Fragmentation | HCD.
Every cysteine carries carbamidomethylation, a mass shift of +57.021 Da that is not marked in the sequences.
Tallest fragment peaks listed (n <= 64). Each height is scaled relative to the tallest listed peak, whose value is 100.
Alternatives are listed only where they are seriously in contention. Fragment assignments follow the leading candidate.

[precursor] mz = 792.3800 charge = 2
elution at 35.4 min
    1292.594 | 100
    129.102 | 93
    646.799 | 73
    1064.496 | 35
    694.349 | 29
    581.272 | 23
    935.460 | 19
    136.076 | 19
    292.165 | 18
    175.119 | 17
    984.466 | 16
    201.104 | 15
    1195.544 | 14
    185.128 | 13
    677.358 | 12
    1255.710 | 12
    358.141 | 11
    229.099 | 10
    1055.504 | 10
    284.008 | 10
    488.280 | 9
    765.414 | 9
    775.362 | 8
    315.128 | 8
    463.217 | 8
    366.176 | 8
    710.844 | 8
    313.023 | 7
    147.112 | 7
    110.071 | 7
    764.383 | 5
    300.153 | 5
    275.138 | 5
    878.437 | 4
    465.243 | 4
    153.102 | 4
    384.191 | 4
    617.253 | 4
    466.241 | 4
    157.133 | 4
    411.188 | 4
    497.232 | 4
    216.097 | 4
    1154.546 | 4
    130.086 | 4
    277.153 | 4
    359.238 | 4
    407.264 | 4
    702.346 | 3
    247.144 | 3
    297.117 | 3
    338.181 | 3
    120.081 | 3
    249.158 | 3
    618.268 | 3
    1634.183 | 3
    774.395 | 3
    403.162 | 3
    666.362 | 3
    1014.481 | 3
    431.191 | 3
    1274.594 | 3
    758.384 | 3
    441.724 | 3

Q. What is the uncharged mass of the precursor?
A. From (m/z − 1.00728) × 2 we get 1582.745 Da.

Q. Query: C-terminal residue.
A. That is arginine (R).

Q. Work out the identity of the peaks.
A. immonium F = 120.081, immonium Y = 136.076, IA-CO internal = 157.133, y(1) = 175.119, IA internal = 185.128, PM-CO internal = 201.104, PM internal = 229.099, b(2)-NH3 = 275.138, b(2) = 292.165, PME internal = 358.141, y(3) = 359.238, y(4) = 488.280, y(11)++ = 646.799, y(12)-NH3++ = 702.346, y(12)++ = 710.844, y(6) = 764.383, y(7) = 878.437, y(8) = 935.460, y(9) = 1064.496, y(10) = 1195.544, y(11)-H2O = 1274.594, y(11) = 1292.594

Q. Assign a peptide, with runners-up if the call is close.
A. YKPMEGNFEEIAR - 0.99

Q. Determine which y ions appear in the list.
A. y1, y3, y4, y6, y7, y8, y9, y10, y11 and y12.

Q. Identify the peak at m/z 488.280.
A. The identity of the m/z 488.280 peak is y(4): the last 4 residues (EIAR), charge 1+.

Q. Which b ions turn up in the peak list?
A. b2.

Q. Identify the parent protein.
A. DNA damage-binding protein 1 (DDB1, Q16531), residues 935 to 947.